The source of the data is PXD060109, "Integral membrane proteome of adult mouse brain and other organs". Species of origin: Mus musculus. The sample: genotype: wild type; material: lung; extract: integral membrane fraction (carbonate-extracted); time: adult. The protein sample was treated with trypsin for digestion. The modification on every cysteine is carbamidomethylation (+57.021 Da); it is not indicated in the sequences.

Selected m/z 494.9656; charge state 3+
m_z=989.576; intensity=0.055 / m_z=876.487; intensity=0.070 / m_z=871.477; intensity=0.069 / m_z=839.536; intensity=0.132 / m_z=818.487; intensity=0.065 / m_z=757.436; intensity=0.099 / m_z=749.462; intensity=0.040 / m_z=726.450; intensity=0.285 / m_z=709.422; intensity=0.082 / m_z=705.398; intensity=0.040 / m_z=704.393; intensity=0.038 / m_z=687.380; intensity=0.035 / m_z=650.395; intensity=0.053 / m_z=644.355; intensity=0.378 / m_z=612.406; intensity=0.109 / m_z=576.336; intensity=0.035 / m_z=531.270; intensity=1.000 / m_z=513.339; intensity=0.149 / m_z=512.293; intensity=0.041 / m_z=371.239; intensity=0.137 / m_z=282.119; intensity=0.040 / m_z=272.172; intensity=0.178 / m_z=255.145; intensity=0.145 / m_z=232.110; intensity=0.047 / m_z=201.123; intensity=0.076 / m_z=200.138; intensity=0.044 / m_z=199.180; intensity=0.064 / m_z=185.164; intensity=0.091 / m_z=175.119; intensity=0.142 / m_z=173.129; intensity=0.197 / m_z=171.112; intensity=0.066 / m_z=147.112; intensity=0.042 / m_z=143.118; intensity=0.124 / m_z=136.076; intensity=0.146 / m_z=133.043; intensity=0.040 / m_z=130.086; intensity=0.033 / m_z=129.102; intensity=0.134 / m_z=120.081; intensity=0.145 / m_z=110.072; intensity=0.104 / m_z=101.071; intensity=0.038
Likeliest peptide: KLSIAVNLLCVPR
Chance of being right: 99%
Alternatives: none
Modified residues: only the fixed ones
Chemical formula: C66H119N19O17S
Error: -0.2 ppm
Matched intensity: 71%
Cleavages seen: 8 of 12
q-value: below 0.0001
Protein: Ras-interacting protein 1 (Rasip1, Q3U0S6)
Taxon: Mus musculus
Measured neutral mass: 1481.875 Da
Residues the ladder does not order: K1-A5
Interpreted peaks:
m_z=989.576; intensity=0.055; ann=n/a / m_z=876.487; intensity=0.070; ann=n/a / m_z=871.477; intensity=0.069; ann=y7+ / m_z=839.536; intensity=0.132; ann=b8+ / m_z=818.487; intensity=0.065; ann=n/a / m_z=757.436; intensity=0.099; ann=y6+ / m_z=749.462; intensity=0.040; ann=n/a / m_z=726.450; intensity=0.285; ann=b7+ / m_z=709.422; intensity=0.082; ann=b7-NH3+ / m_z=705.398; intensity=0.040; ann=n/a / m_z=704.393; intensity=0.038; ann=n/a / m_z=687.380; intensity=0.035; ann=n/a / m_z=650.395; intensity=0.053; ann=n/a / m_z=644.355; intensity=0.378; ann=y5+ / m_z=612.406; intensity=0.109; ann=b6+ / m_z=576.336; intensity=0.035; ann=n/a / m_z=531.270; intensity=1.000; ann=y4+ / m_z=513.339; intensity=0.149; ann=b5+ / m_z=512.293; intensity=0.041; ann=n/a / m_z=371.239; intensity=0.137; ann=y3+ / m_z=282.119; intensity=0.040; ann=n/a / m_z=272.172; intensity=0.178; ann=y2+ / m_z=255.145; intensity=0.145; ann=y2-NH3+ / m_z=232.110; intensity=0.047; ann=n/a / m_z=201.123; intensity=0.076; ann=internal LS / m_z=200.138; intensity=0.044; ann=n/a / m_z=199.180; intensity=0.064; ann=n/a / m_z=185.164; intensity=0.091; ann=n/a / m_z=175.119; intensity=0.142; ann=y1+ / m_z=173.129; intensity=0.197; ann=internal LS-CO / m_z=171.112; intensity=0.066; ann=internal AV / m_z=147.112; intensity=0.042; ann=n/a / m_z=143.118; intensity=0.124; ann=internal AV-CO / m_z=136.076; intensity=0.146; ann=n/a / m_z=133.043; intensity=0.040; ann=immonium C(cam) / m_z=130.086; intensity=0.033; ann=n/a / m_z=129.102; intensity=0.134; ann=n/a / m_z=120.081; intensity=0.145; ann=n/a / m_z=110.072; intensity=0.104; ann=n/a / m_z=101.071; intensity=0.038; ann=n/a